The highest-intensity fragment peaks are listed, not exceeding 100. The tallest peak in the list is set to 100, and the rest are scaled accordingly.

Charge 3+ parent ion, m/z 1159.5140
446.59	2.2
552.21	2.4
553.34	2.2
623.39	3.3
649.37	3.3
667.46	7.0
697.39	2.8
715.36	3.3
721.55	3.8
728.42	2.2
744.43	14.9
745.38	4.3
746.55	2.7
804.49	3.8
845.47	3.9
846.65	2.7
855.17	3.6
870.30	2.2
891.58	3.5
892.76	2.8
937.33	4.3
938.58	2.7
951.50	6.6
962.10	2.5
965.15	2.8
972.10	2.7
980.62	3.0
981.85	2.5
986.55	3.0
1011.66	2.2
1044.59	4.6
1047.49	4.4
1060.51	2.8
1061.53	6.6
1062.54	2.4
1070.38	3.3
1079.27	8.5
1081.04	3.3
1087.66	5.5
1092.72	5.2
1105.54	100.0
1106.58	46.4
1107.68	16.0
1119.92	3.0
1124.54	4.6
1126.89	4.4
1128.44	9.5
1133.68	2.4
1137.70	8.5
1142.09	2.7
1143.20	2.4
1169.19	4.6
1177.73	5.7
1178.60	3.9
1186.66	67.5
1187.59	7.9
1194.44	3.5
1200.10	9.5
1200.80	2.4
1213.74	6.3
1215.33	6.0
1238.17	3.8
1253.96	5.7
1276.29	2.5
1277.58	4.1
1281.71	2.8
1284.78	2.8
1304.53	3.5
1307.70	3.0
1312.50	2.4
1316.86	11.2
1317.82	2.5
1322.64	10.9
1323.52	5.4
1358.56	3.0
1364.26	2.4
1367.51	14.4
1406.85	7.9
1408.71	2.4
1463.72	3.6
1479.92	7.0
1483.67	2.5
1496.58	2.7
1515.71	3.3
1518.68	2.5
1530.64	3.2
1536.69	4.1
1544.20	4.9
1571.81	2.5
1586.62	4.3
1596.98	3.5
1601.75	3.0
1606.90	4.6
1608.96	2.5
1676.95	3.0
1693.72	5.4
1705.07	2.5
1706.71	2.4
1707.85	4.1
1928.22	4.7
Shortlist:
* MANYSVDQGLGGENVASSFDDDVPYTPAWNEK	very likely
PTMs: none
Chemical formula: C151H218N38O55S
Error: +1.5 ppm
Bonds covered: 6 of 31
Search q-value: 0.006
Observed mass: 3475.520 Da
Termini: one end was not made by the enzyme
Stretches of unproven order: M1-Q8, G9-E13, N14-S17, S18-V23, P24-Y25, P27-K32
Annotation:
* 744.43 = y6
* 845.47 = y7
* 1105.54 = y9
* 1284.78 = y24 2+
* 1322.64 = b13
* 1693.72 = b17
* 1186.66 = b23 2+
* 1316.86 = b25 2+
* 1367.51 = b26 2+
* 1061.53 = b10-H2O
* 1304.53 = b13-H2O
* 1518.68 = b15-NH3
* 1079.27 = b21 2+ or b10
* 1128.44 = b22-H2O 2+ or b22-NH3 2+
* 745.38 = y6 iso1
* 846.65 = y7 iso1
* 1106.58 = y9 iso1
* 1323.52 = b13 iso1

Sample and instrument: Species in the dataset: Bathymodiolus thermophilus and Bathymodiolus azoricus. Enzymatic digestion was performed using trypsin. MS2 resolution: low (0.5 m/z tolerance).